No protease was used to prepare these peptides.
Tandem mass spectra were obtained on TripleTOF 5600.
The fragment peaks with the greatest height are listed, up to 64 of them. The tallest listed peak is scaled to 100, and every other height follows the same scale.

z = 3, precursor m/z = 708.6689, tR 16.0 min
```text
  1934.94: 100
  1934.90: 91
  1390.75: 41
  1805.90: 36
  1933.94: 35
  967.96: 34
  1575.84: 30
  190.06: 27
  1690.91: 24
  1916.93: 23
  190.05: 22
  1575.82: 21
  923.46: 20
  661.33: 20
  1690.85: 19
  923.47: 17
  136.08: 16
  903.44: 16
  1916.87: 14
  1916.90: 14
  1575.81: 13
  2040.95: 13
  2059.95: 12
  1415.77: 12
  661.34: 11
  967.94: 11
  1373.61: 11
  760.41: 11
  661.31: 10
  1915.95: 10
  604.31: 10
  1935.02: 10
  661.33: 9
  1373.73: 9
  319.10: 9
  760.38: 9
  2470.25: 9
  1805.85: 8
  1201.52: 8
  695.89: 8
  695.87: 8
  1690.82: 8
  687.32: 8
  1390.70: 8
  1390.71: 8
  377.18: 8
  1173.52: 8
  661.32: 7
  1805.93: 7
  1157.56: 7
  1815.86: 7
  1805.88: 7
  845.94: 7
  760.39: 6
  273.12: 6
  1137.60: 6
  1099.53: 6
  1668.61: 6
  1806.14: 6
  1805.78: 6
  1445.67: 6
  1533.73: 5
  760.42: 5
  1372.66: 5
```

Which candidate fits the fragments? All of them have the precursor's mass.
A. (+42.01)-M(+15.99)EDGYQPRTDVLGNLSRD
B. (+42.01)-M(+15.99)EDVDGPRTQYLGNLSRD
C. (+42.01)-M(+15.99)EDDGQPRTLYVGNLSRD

It is C, (+42.01)-M(+15.99)EDDGQPRTLYVGNLSRD. Matching b and y ions: 11 for A, 11 for B and 18 for C.

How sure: 99%
Matched peaks: Imm-Y at 136.08 | b1 at 190.06 | y2-NH3 at 273.12 | b2 at 319.10 | y3 at 377.18 | y5 at 604.31 | y6 at 661.33 | precursor-CH4SO+++ at 687.32 | y12++ at 695.87 | y7 at 760.39 | y15++ at 845.94 | y16++ at 903.44 | y8 at 923.46 | y17++ at 967.96 | y10 at 1137.60 | a10 at 1173.52 | b10 at 1201.52 | y12-NH3 at 1373.73 | y12 at 1390.75 | b12-H2O at 1445.67 | y14 at 1575.82 | y15 at 1690.85 | y16 at 1805.88 | y17-H2O at 1916.90 | y17 at 1934.90